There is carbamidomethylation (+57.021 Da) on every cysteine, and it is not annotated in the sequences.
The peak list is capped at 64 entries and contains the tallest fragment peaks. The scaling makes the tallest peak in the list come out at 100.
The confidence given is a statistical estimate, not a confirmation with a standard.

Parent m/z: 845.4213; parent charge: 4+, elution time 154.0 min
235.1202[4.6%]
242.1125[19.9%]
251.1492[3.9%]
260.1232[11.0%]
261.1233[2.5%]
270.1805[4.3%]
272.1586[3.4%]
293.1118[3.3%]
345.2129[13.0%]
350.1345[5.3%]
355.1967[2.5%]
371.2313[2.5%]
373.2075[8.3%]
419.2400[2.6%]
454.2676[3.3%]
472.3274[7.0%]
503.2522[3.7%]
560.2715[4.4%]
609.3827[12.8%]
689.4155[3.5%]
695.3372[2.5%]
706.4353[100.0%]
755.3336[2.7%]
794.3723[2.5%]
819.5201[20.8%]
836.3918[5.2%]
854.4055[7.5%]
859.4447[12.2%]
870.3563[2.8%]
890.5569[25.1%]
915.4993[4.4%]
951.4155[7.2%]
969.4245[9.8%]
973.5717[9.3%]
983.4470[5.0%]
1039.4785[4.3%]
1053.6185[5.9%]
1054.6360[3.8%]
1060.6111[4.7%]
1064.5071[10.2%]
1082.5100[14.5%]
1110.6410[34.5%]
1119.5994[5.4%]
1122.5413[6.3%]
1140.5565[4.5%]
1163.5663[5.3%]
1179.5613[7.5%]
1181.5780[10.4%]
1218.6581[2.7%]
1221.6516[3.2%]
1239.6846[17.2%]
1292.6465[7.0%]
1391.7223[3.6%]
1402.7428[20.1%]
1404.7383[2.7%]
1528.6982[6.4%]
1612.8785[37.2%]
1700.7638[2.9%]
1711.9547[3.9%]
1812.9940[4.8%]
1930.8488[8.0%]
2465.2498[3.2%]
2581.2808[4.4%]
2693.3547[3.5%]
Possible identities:
  HLHITDHQGTPYGSSSPDFQLSPEFVLQLK (low)
Observed mass: 3377.656 Da
Labelled peaks:
973.5717 → y8
1930.8488 → b18
1122.5413 → b10-H2O
1060.6111 → y9
1140.5565 → b10
1039.4785 → b19^2+
251.1492 → b2
1700.7638 → b16-H2O
371.2313 → y3-NH3

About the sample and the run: organism=Schistosoma mansoni. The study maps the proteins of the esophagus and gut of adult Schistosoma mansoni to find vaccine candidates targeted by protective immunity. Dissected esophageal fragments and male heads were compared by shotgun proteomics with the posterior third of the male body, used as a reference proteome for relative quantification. Conditions of this sample: material: male head; time: adult, 45 days after mouse infection; sex: male. Peptides were generated by digestion with trypsin.